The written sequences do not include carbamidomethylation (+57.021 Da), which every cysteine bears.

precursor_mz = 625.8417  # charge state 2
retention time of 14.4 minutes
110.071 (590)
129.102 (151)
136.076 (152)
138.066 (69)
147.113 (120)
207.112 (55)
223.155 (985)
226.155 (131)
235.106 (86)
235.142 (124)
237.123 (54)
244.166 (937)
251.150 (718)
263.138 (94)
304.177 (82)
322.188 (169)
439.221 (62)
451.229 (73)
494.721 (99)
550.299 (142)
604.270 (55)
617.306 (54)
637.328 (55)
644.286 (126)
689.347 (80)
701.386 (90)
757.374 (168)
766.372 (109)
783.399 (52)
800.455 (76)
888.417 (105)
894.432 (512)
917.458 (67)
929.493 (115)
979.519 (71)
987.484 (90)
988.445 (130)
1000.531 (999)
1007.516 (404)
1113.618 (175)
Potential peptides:
  HIAEVSEQIPK (near certain, 99%)
Monoisotopic mass: 1249.6667 Da
Mass error: +1.8 ppm
Backbone bonds with an ion: 10 of 10
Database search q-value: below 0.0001
Order taken from the database: none
Ion assignments:
110.071 (590) <imm(H)>
129.102 (151) <y1-H2O>
136.076 (152) <unassigned>
138.066 (69) <unassigned>
147.113 (120) <y1>
207.112 (55) <unassigned>
223.155 (985) <a2>
226.155 (131) <y2-H2O>
235.106 (86) <unassigned>
235.142 (124) <unassigned>
237.123 (54) <unassigned>
244.166 (937) <y2>
251.150 (718) <b2>
263.138 (94) <unassigned>
304.177 (82) <b3-H2O>
322.188 (169) <b3>
439.221 (62) <unassigned>
451.229 (73) <b4>
494.721 (99) <unassigned>
550.299 (142) <b5>
604.270 (55) <unassigned>
617.306 (54) <unassigned>
637.328 (55) <b6>
644.286 (126) <unassigned>
689.347 (80) <unassigned>
701.386 (90) <y6>
757.374 (168) <unassigned>
766.372 (109) <b7>
783.399 (52) <unassigned>
800.455 (76) <y7>
888.417 (105) <unassigned>
894.432 (512) <b8>
917.458 (67) <unassigned>
929.493 (115) <y8>
979.519 (71) <a9>
987.484 (90) <unassigned>
988.445 (130) <unassigned>
1000.531 (999) <y9>
1007.516 (404) <b9>
1113.618 (175) <y10>

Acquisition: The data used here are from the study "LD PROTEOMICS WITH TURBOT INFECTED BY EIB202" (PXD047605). The sample analysed here came from Scophthalmus maximus. Recorded for this sample: material: liver lipid droplets; time: 48 hours post-injection; treatment: PBS injection (control). The digest was prepared with trypsin. Measured on Q Exactive HF (HCD).